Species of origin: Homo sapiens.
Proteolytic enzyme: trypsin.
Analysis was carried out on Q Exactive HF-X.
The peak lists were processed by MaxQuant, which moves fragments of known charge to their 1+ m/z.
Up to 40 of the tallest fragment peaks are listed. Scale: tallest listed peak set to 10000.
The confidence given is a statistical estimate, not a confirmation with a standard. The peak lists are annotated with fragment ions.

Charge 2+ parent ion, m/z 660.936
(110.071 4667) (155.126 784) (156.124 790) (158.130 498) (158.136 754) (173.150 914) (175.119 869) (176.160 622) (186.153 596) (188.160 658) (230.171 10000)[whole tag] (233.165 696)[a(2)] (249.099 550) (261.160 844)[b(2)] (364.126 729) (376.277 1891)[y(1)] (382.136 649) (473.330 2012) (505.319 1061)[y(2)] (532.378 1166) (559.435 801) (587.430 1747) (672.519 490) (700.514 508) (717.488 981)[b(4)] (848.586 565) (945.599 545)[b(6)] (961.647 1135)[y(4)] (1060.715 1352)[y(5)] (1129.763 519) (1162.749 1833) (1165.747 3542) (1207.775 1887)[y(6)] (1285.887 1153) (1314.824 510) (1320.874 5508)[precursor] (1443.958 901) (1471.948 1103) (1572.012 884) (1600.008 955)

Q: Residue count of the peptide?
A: Residues: 7.

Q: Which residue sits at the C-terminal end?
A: Lysine, symbol K.

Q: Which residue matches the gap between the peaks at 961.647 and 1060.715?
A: Gap of 99.068 observed, consistent with residue mass 99.068 for valine (V).

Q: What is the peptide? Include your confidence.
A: LFVK[+229.1629]VEK[+229.1629] [firm]